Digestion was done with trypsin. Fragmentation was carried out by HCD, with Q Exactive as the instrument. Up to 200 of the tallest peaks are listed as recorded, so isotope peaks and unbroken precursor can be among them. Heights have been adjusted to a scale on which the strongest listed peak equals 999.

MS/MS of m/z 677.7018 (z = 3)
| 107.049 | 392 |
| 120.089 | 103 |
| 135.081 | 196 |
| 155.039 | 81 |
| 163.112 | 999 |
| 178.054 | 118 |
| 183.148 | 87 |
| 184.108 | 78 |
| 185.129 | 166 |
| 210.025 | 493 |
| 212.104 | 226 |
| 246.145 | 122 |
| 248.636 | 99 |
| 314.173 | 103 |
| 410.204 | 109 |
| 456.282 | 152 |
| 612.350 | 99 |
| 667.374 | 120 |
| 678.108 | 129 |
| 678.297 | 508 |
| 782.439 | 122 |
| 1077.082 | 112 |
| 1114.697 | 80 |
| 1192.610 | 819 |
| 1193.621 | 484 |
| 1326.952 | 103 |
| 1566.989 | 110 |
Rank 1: LAELGGAVAAAGGQPTPNPLNL (90%)
Elemental formula: C89H147N25O29
Precursor error: +1.9 ppm
Matched intensity: 13%
Bond coverage: 6 of 21
Measured neutral mass: 2030.084 Da
Matched peaks: b2 at 185.13, y2 at 246.15, b3 at 314.17, y4 at 456.28, y6 at 667.37, b9 at 782.44